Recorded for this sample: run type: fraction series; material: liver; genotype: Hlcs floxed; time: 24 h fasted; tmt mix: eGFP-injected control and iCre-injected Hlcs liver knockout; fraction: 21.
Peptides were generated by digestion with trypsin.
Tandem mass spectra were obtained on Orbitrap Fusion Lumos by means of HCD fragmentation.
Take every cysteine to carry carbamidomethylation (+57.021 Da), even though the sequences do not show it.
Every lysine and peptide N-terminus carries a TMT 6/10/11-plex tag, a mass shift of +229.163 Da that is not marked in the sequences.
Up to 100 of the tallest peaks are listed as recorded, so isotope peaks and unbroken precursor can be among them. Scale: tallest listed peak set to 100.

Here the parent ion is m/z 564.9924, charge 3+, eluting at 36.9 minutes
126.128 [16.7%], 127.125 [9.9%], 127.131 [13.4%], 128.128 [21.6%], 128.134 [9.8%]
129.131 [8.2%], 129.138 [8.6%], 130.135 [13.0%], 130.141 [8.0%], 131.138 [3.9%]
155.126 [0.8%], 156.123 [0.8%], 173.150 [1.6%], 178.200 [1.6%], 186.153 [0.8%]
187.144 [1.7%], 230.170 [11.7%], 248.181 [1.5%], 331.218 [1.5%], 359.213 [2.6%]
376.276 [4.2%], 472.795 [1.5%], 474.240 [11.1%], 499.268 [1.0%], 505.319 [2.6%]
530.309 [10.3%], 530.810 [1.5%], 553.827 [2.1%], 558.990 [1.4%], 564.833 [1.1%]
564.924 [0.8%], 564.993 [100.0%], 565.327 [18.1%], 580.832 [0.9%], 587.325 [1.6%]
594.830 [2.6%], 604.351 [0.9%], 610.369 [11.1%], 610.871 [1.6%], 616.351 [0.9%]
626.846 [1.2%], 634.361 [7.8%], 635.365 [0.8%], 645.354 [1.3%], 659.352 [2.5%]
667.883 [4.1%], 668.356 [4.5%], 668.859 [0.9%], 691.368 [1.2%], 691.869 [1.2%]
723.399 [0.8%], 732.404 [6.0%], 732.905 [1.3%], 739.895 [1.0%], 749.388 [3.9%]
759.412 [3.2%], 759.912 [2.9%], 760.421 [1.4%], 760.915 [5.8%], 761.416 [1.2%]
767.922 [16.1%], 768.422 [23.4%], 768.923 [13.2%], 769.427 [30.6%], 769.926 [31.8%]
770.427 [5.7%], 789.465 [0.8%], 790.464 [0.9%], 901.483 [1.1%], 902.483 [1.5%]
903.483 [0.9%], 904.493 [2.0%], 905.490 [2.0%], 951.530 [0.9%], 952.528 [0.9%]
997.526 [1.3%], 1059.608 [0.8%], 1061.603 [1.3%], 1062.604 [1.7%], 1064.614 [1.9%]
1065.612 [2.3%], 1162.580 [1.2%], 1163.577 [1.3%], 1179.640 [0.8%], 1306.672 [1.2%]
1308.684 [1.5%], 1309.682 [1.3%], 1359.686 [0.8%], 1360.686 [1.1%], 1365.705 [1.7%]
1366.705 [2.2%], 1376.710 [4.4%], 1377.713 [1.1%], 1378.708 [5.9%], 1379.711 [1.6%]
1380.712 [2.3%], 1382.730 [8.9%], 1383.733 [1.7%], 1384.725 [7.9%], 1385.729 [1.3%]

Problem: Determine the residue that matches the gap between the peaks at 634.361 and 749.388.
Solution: Gap: 115.027 | Match: aspartate (D) | Residue mass: 115.027

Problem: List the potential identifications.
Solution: EDIKDEEK
How sure: almost certain, 99%
Other possibilities: n/a

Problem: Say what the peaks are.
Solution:
- reporter, 126.128
- reporter, 127.125
- reporter, 127.131
- reporter, 128.128
- reporter, 128.134
- reporter, 129.131
- reporter, 129.138
- reporter, 130.135
- reporter, 130.141
- reporter, 131.138
- intact tag, 230.170
- a1, 331.218
- b1, 359.213
- y1, 376.276
- b4(2+), 472.795
- b2, 474.240
- y2, 505.319
- b5(2+), 530.309
- b5(2+) 13C, 530.810
- y5(2+), 553.827
- precursor-H2O(3+), 558.990
- precursor(3+), 564.993
- precursor(3+) 13C, 565.327
- b3, 587.325
- b6(2+), 594.830
- y6(2+), 610.369
- y6(2+) 13C, 610.871
- y3-H2O, 616.351
- y3, 634.361
- y3 13C, 635.365
- b7(2+), 659.352
- y7(2+), 667.883
- y4, 749.388
- b5, 1059.608

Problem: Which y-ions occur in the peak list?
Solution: y1, y2, y3, y4, y5, y6 and y7.

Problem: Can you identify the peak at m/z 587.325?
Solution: The signal at m/z 587.325 corresponds to b3, namely the first 3 residues (EDI), charge 1+.

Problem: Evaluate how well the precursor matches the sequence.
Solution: The theoretical m/z is 564.9923, which gives an error of +0.2 ppm.

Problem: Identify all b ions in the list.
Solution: b1, b2, b3, b4, b5, b6 and b7.